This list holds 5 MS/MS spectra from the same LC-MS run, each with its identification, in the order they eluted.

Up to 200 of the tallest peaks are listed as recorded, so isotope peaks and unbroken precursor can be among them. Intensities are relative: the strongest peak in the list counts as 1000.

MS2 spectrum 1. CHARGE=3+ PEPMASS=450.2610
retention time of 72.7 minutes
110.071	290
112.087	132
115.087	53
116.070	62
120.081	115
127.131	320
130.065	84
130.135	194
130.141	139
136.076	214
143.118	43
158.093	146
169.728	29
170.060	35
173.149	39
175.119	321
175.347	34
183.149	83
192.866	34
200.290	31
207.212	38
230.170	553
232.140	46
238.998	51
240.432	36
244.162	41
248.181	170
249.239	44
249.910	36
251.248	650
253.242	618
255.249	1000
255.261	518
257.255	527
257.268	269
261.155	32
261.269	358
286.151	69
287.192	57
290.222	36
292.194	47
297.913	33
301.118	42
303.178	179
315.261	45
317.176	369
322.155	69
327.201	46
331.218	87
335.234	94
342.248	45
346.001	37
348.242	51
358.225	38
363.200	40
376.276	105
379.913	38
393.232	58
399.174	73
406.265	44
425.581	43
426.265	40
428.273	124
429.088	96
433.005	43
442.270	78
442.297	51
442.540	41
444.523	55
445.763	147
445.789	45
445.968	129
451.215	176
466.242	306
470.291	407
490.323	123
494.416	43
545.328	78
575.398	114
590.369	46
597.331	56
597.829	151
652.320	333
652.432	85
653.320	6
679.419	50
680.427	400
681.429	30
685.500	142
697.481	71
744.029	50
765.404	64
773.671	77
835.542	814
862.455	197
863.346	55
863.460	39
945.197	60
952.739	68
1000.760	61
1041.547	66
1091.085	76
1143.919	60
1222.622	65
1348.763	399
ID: (tmt)-TRPIWYAGR 99%
Calculated monoisotopic mass: 1347.7614 Da
Precursor error: -0.2 ppm
Matched intensity: 32%
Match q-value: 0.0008
Protein: 2-oxoglutarate dehydrogenase complex component E1 (A0A3Q2CVA0)
Protein positions: 788-796
Peaks accounted for:
m/z 175.119: y1
m/z 232.140: y2
m/z 303.178: y3
m/z 466.242: y4
m/z 652.320: y5
m/z 765.404: y6
m/z 862.455: y7
m/z 331.218: b1
m/z 244.162: b2++
m/z 442.270: b5++
m/z 158.093: y1-NH3
m/z 286.151: y3-NH3
m/z 470.291: b2-NH3
m/z 680.427: b4-NH3
m/z 1348.763: prec
m/z 112.087: imm R-NH3
m/z 136.076: imm Y
m/z 230.170: cleaved tag
m/z 127.131: reporter
m/z 130.135: reporter
m/z 130.141: reporter
m/z 653.320: y5 isotope
m/z 681.429: b4-NH3 isotope
m/z 863.460: y7 isotope

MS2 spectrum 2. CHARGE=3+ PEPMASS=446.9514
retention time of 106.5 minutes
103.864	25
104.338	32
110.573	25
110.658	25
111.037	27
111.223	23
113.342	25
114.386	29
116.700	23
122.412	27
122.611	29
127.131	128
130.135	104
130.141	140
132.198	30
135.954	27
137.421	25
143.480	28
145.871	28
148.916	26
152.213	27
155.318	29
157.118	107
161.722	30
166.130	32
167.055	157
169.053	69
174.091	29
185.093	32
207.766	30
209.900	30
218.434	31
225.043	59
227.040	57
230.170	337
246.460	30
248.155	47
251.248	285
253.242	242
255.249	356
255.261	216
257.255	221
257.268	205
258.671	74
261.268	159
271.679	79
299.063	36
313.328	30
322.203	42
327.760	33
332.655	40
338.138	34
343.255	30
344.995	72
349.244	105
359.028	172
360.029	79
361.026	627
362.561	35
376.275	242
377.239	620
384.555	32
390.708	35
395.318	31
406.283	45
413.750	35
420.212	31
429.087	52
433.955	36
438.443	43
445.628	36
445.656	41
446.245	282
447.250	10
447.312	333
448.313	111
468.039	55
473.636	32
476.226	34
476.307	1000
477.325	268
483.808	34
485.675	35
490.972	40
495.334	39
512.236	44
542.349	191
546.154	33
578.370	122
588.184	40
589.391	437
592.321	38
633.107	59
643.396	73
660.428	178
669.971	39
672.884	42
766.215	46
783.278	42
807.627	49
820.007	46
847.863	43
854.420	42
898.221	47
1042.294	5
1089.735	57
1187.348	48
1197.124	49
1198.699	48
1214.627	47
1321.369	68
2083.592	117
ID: (tmt)-FVIATTTK(tmt) 99%
Calculated monoisotopic mass: 1337.8324 Da
Precursor error: -0.0 ppm
Matched intensity: 34%
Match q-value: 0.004
Protein: Large ribosomal subunit protein eL6 (A0A3Q2EC37)
Protein positions: 164-171
Peaks accounted for:
m/z 376.275: y1
m/z 477.325: y2
m/z 578.370: y3
m/z 377.239: b1
m/z 476.307: b2
m/z 589.391: b3
m/z 660.428: b4
m/z 349.244: a1
m/z 230.170: cleaved tag
m/z 127.131: reporter
m/z 130.135: reporter
m/z 130.141: reporter

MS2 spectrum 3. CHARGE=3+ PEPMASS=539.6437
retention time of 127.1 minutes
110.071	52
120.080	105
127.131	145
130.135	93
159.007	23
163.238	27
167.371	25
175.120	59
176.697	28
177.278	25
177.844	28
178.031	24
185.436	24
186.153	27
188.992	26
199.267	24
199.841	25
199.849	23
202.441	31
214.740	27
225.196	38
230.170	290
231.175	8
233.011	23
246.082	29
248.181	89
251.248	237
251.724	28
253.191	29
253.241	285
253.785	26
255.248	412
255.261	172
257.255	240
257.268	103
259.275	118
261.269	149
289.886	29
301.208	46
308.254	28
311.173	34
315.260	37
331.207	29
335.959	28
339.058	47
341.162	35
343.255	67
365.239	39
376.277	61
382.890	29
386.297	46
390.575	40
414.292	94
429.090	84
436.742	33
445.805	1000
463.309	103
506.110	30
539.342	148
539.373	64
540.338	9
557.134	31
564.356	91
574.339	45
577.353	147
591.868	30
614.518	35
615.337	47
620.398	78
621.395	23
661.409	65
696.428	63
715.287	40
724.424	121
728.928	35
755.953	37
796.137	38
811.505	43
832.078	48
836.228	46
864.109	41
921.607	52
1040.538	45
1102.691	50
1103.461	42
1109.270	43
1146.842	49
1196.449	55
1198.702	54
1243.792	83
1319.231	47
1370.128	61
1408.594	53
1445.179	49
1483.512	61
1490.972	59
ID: (tmt)-AIYFMTPTSK(tmt) 90%
Calculated monoisotopic mass: 1615.9049 Da
Precursor error: +2.7 ppm
Matched intensity: 21%
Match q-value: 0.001
Protein: Syntaxin binding protein 3 (A0A3Q2E4Y2)
Protein positions: 76-85
Peaks accounted for:
m/z 376.277: y1
m/z 463.309: y2
m/z 564.356: y3
m/z 661.409: y4
m/z 331.207: y4++
m/z 301.208: b1
m/z 414.292: b2
m/z 577.353: b3
m/z 724.424: b4
m/z 386.297: a2
m/z 696.428: a4
m/z 120.080: imm F
m/z 230.170: cleaved tag
m/z 127.131: reporter
m/z 130.135: reporter
m/z 231.175: cleaved tag isotope

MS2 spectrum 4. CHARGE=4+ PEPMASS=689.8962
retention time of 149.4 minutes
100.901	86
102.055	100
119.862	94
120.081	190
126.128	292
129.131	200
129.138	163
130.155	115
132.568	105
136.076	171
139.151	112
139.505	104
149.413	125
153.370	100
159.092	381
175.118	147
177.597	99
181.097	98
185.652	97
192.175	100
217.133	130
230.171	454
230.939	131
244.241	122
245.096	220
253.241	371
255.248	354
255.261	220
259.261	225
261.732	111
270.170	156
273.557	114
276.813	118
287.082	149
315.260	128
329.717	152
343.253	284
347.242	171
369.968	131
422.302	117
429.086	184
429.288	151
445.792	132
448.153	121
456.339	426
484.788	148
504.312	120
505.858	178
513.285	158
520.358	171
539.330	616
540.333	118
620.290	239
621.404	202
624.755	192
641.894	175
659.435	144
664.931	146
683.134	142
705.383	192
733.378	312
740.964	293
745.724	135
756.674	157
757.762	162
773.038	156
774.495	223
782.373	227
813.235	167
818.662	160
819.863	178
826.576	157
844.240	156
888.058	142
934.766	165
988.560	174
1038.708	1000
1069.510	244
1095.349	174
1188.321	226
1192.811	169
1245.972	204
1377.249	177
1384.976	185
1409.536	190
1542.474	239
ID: (tmt)-LIPQK(tmt)PM(ox)VVEPFSNYPPLGR 90%
Calculated monoisotopic mass: 2755.5501 Da
Precursor error: +2.0 ppm
Matched intensity: 30%
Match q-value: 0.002
Peaks accounted for:
m/z 175.118: y1
m/z 539.330: y5
m/z 270.170: y5++
m/z 343.253: b1
m/z 456.339: b2
m/z 1038.708: b5
m/z 641.894: b7++
m/z 740.964: b9++
m/z 315.260: a1
m/z 102.055: imm E
m/z 120.081: imm F
m/z 136.076: imm Y
m/z 230.171: cleaved tag
m/z 126.128: reporter
m/z 129.131: reporter
m/z 129.138: reporter
m/z 540.333: y5 isotope

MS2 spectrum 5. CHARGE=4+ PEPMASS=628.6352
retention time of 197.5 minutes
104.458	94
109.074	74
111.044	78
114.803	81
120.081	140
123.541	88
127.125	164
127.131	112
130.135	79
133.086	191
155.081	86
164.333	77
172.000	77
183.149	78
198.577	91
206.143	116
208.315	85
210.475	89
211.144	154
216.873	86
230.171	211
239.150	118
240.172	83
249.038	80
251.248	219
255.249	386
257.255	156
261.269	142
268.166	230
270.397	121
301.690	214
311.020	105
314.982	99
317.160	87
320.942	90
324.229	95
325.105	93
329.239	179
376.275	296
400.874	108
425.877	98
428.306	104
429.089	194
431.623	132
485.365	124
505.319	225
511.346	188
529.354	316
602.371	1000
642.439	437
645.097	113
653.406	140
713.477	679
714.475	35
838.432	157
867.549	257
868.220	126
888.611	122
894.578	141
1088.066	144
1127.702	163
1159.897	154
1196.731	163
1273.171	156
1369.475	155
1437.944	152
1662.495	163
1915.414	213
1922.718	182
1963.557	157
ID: (tmt)-VVTIAPGLFSTPLLASLPEK(tmt) 99%
Calculated monoisotopic mass: 2510.5129 Da
Precursor error: -0.5 ppm
Matched intensity: 44%
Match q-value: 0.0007
Protein: 3-hydroxyacyl-CoA dehydrogenase type-2 (A0A3Q2DZR4)
Protein positions: 192-211
Peaks accounted for:
m/z 376.275: y1
m/z 505.319: y2
m/z 602.371: y3
m/z 301.690: y3++
m/z 329.239: b1
m/z 428.306: b2
m/z 529.354: b3
m/z 642.439: b4
m/z 713.477: b5
m/z 867.549: b7
m/z 1127.702: b9
m/z 511.346: b3-H2O
m/z 268.166: PGL internal
m/z 324.229: PLL internal
m/z 120.081: imm F
m/z 230.171: cleaved tag
m/z 127.125: reporter
m/z 127.131: reporter
m/z 130.135: reporter
m/z 714.475: b5 isotope

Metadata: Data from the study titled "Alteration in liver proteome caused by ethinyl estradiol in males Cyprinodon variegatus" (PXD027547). The sample is from Cyprinodon variegatus. The protein sample was treated with trypsin for digestion. Instrument | LTQ Orbitrap Elite.